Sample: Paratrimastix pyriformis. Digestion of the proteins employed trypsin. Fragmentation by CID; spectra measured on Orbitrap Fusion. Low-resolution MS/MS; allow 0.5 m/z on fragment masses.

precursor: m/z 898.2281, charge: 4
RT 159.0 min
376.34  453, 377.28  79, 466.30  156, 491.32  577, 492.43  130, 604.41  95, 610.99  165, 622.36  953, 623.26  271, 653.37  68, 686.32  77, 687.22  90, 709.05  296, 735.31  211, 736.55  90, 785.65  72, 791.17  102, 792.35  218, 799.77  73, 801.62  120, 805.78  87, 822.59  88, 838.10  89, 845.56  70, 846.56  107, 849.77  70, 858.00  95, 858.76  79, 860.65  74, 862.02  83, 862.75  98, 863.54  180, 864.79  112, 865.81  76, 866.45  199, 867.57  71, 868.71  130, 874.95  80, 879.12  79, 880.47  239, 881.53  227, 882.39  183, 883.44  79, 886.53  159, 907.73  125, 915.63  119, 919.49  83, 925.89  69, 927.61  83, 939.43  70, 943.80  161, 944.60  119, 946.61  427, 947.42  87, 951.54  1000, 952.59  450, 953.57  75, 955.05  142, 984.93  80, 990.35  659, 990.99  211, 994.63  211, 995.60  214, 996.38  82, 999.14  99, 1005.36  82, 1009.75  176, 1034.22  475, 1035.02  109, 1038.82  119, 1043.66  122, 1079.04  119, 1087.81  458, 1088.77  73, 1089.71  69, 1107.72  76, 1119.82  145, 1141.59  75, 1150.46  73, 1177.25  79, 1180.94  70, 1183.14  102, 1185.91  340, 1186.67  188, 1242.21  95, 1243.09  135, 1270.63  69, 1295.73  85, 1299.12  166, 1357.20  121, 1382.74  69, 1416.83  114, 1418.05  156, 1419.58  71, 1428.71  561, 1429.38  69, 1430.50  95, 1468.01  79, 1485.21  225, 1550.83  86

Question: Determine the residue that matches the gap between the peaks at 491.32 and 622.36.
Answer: The gap equals 131.04 and corresponds to methionine (M), which has a residue mass of 131.04.

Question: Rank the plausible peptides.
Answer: FHEVPEVIPATPVPAQTPVTQMLIDSGLMDK[TMT6plex] 0.99

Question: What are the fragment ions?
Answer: 376.34 y1; 491.32 y2; 622.36 y3; 735.31 y4; 792.35 y5; 1107.72 y8; 791.17 y12²⁺; 939.43 y15²⁺; 1087.81 y18²⁺; 951.54 b8; 1416.83 b13; 709.05 b13²⁺; 907.73 b17²⁺; 1242.21 b23²⁺; 1428.71 b27²⁺; 610.99 b11²⁺ or y9²⁺; 994.63 y7 or y16-H2O²⁺; 1185.91 y20²⁺ or b22²⁺; 377.28 y1 isotope; 492.43 y2 isotope; 623.26 y3 isotope; 952.59 b8 isotope

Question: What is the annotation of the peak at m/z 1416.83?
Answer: The ion at m/z 1416.83 is b13, corresponding to the first 13 residues (FHEVPEVIPATPV), charge 1+.